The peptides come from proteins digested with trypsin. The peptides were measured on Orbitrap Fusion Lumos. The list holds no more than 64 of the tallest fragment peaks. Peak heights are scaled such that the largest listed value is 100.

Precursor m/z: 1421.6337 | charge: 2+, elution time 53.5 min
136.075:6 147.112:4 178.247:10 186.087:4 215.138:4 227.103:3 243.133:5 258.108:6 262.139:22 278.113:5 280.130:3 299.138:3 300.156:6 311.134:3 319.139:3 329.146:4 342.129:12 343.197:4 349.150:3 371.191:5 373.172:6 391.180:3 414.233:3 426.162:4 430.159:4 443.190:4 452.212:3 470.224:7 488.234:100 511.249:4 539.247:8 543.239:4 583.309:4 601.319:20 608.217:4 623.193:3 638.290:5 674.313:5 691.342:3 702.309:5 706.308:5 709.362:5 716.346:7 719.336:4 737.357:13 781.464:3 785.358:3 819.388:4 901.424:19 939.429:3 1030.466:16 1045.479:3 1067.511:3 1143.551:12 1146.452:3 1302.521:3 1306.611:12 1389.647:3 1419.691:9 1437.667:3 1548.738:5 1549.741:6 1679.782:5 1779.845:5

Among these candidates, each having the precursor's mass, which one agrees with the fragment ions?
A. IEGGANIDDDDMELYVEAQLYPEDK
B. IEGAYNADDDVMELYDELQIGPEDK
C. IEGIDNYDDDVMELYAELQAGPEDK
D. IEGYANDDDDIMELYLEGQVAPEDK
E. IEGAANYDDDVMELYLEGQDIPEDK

E fits best.

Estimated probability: 99%
Marked peaks:
Y immonium	136.075
y1	147.112
int. AN	186.087
a2	215.138
int. PE	227.103
b2	243.133
int. EGA	258.108
y2	262.139
int. NY	278.113
b3	300.156
int. EGAA	329.146
int. PED	342.129
a4	343.197
int. ANY	349.150
b4	371.191
y3-H2O	373.172
y3	391.180
int. EGQD	430.159
y4-H2O	470.224
y4	488.234
b6-NH3	539.247
y5-H2O	583.309
y5	601.319
a7	691.342
b7-NH3	702.309
y6	716.346
b7	719.336
y8	901.424
y9	1030.466
y10	1143.551
b11-NH3	1146.452
y11	1306.611
y12	1419.691
y13	1548.738
y13 13C	1549.741
y14	1679.782